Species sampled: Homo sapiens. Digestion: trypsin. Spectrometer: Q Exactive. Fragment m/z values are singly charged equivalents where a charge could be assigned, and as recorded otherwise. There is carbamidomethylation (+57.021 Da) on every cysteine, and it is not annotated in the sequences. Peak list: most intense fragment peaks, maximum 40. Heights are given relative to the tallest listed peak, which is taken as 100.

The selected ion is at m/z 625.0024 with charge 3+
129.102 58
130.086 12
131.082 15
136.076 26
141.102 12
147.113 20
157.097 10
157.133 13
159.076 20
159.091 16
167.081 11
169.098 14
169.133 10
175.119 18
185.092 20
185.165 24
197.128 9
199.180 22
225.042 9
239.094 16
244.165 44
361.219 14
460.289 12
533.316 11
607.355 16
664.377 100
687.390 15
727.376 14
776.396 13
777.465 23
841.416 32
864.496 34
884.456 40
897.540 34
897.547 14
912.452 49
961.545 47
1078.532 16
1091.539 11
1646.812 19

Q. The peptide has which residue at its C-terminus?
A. The residue is arginine (R).

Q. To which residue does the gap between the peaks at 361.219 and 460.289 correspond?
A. The spacing comes out at 99.070. That corresponds to valine (V), residue mass 99.068.

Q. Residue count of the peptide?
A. 17 residues long.

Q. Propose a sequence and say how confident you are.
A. {"LIDRNDNAPSIGFVSVR": 0.99}

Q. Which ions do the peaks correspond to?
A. y6 664.377, b8 912.452, y9 961.545, a8 884.456, y8 864.496, b7 841.416, y7 777.465, a2 199.180, internal-PS 185.092, y15 1646.812, y1 175.119, y5 607.355, b10-H2O 1078.532, b6 727.376, y3 361.219, internal-AP 169.098, internal-AP-CO 141.102, y4 460.289, internal-PS-H2O 167.081, internal-PS-CO 157.097

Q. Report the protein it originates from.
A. Protocadherin-17 (PCDH17, O14917), residues 341 to 357.